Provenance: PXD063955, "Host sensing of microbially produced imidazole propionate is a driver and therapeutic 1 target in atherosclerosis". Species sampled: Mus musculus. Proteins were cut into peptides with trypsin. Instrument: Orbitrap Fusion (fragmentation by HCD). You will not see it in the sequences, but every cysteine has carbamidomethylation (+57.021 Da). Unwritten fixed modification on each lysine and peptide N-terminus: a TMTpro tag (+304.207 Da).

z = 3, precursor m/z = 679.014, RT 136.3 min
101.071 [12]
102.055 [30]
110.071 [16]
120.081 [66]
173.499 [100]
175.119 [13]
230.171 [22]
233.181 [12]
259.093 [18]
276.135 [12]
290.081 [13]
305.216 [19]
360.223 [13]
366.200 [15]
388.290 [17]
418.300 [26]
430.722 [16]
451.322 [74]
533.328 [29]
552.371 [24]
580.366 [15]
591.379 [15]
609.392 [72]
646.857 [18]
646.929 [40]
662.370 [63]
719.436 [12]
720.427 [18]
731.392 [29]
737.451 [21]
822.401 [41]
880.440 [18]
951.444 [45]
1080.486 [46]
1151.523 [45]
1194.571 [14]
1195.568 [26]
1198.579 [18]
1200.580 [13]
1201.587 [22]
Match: LDECEEAFQGTK
Conf.: 99%
PTMs: only the fixed ones | Formula: C75[13C]14H141N17[15N]4O30S | Backbone bonds with an ion: 11 of 11 | Protein: Proteasome activator complex subunit 3 (Psme3, P61290) | Location: 89-100 | Species: Mus musculus | Measured neutral mass: 2034.020 Da | Order taken from the database: none
Peak identities: 451.322 -> y1, 609.392 -> y3, 120.081 -> F immonium, 662.370 -> b3, 1080.486 -> b6, 1151.523 -> b7, 951.444 -> b5, 822.401 -> b4, 102.055 -> E immonium, 533.328 -> b2, 418.300 -> b1, 552.371 -> y2, 737.451 -> y4, 305.216 -> tag ion, 259.093 -> int(EE), 720.427 -> y4-NH3, 591.379 -> y3-H2O, 360.223 -> y4-H2O(2+), 290.081 -> int(EC), 276.135 -> int(FQ), 719.436 -> y4-H2O, 101.071 -> Q immonium